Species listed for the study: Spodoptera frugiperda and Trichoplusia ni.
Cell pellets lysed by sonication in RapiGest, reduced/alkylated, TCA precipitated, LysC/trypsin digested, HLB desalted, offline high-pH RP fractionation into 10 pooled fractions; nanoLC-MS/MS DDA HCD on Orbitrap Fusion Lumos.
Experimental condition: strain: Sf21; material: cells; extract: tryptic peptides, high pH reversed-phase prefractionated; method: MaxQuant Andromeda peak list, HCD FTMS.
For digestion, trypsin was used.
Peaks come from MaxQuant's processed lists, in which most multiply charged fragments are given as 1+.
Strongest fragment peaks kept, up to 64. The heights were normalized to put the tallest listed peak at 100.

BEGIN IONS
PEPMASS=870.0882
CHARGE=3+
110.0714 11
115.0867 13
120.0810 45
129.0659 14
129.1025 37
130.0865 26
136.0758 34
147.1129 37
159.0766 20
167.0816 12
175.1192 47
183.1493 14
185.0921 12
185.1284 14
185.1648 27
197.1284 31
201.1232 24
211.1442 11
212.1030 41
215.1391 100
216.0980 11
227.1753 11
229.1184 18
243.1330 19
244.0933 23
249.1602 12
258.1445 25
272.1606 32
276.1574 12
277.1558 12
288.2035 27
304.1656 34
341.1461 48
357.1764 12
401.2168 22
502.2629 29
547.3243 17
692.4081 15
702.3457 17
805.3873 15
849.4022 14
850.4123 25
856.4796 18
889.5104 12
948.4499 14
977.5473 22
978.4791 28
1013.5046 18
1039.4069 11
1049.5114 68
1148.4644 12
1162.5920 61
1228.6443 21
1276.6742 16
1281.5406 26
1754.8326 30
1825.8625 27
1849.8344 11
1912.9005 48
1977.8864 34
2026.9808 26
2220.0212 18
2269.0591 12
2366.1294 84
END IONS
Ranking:
1. ELPNELSAPYEVPQFPIEQIEK and a calcium ion in place of two protons (+37.947 Da), position not fixed by the fragments, probable, 90%
Fragment matches: {"y1 +K": 147.1129, "y2 +E": 276.1574, "y7": 856.4796, "y10 +PQF": 1228.6443, "y14": 1754.8326, "y15 +A": 1825.8625, "y16 +S": 1912.9005, "y17(2+) +L": 1013.5046, "y19 +NE": 2269.0591, "y20 +P": 2366.1294, "b2 +EL": 243.1330, "b11": 1281.5406, "b16": 1849.8344, "b19 +IEQ": 2220.0212, "y1-H2O": 129.1025, "y1-NH3": 130.0865, "y2-H2O": 258.1445, "y16-NH3(2+)": 948.4499, "a2": 215.1391, "int LSA": 272.1606, "int PNE": 341.1461, "int NEL": 357.1764, "imm. F": 120.0810, "imm. Y": 136.0758}